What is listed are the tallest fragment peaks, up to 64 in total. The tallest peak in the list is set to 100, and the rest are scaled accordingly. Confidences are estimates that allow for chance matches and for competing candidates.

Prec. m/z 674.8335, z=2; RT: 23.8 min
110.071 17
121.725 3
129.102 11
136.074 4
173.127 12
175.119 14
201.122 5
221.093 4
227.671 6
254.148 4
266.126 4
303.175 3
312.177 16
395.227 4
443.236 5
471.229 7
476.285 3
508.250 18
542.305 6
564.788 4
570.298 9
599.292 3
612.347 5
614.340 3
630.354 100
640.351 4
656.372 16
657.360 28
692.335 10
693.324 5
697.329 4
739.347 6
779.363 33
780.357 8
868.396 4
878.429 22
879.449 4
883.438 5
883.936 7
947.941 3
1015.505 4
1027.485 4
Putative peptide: YGLHVSPAYEGR
Confidence: 99%
Formula: C61H89N17O18; Calculated monoisotopic mass: 1347.6571 Da; Intensity explained: 36%; Bond coverage: 6 of 11; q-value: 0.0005; From protein: Nectin-4 (NECTIN4, Q96NY8); Protein positions: 86-97; Organism: Homo sapiens; Precursor neutral mass: 1347.652 Da; Stretches of unproven order: Y1-G2, P7-G11
Peak labels: imm(H) 110.071 | imm(Y) 136.074 | y1 175.119 | b2 221.093 | a4 443.236 | b4 471.229 | y9^2 508.250 | a5 542.305 | y10^2 564.788 | b5 570.298 | y6 692.335 | y7 779.363 | y8 878.429 | y9 1015.505

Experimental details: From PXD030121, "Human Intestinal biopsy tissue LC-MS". Derived from Homo sapiens. Sample conditions: material: colon biopsy tissue; clinical group: severe ulcerative colitis; treatment: none (no infliximab history). The proteins had been digested by trypsin. Measured on Orbitrap Exploris 480 (HCD).